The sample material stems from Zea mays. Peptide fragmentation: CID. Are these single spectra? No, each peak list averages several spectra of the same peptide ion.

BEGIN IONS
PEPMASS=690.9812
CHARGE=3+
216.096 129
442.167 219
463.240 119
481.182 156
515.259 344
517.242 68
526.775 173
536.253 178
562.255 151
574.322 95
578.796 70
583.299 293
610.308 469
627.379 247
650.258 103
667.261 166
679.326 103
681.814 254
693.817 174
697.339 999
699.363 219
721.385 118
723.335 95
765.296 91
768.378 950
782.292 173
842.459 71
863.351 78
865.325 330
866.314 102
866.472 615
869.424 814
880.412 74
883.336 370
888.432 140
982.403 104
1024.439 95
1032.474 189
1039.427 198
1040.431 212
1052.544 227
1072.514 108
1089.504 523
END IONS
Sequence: TSYEWDTVGYTASFNTTK
Confidence: very high
PTMs: none; Monoisotopic mass: 2069.9218 Da; Bond coverage: 11 of 17; Stretches of unproven order: T1-E4, N15-K18
Fragment assignments: 697.339 y6; 768.378 y7; 869.424 y8; 1089.504 y10; 610.308 y5; 883.336 b7; 865.325 b7-H2O; 1040.431 b9 isotope; 1039.427 b9; 1032.474 y9; 536.253 y10-H2O 2+; 693.817 y13-H2O 2+; 782.292 b6; 667.261 b5; 481.182 b4; 216.096 NT internal; 463.240 y4; 982.403 b8; 679.326 y6-H2O; 866.314 b7-H2O isotope